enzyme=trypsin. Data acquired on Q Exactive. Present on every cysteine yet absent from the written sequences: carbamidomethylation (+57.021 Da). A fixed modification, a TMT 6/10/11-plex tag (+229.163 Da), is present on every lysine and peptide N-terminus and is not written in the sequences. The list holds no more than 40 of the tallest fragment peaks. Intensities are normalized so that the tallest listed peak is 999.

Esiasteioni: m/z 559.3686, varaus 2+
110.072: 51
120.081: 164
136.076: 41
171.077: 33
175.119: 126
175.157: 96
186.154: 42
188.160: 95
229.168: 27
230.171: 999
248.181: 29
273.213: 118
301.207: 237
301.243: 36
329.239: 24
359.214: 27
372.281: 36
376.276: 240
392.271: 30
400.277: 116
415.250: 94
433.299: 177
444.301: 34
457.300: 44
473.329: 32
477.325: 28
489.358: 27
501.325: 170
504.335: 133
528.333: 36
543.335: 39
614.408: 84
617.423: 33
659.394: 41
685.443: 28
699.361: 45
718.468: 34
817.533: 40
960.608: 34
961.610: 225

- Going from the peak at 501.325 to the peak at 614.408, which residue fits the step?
  That is a gap of 113.083, so it matches leucine or isoleucine (L/I) (residue mass 113.084).

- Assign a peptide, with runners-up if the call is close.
  AVTLAGK 0.99

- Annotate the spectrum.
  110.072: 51 [n/a]
120.081: 164 [n/a]
136.076: 41 [n/a]
171.077: 33 [n/a]
175.119: 126 [n/a]
175.157: 96 [n/a]
186.154: 42 [n/a]
188.160: 95 [n/a]
229.168: 27 [n/a]
230.171: 999 [intact tag]
248.181: 29 [n/a]
273.213: 118 [a1]
301.207: 237 [b1]
301.243: 36 [n/a]
329.239: 24 [n/a]
359.214: 27 [n/a]
372.281: 36 [a2]
376.276: 240 [y1]
392.271: 30 [n/a]
400.277: 116 [b2]
415.250: 94 [n/a]
433.299: 177 [y2]
444.301: 34 [n/a]
457.300: 44 [n/a]
473.329: 32 [a3]
477.325: 28 [n/a]
489.358: 27 [n/a]
501.325: 170 [b3]
504.335: 133 [y3]
528.333: 36 [n/a]
543.335: 39 [n/a]
614.408: 84 [b4]
617.423: 33 [y4]
659.394: 41 [n/a]
685.443: 28 [b5]
699.361: 45 [n/a]
718.468: 34 [y5]
817.533: 40 [y6]
960.608: 34 [n/a]
961.610: 225 [n/a]

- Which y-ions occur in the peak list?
  y1, y2, y3, y4, y5 and y6.

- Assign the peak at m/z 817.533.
  m/z: 817.533 | Ion: y6 | Description: the last 6 residues (VTLAGK), charge 1+

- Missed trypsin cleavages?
  Missed cleavages: none.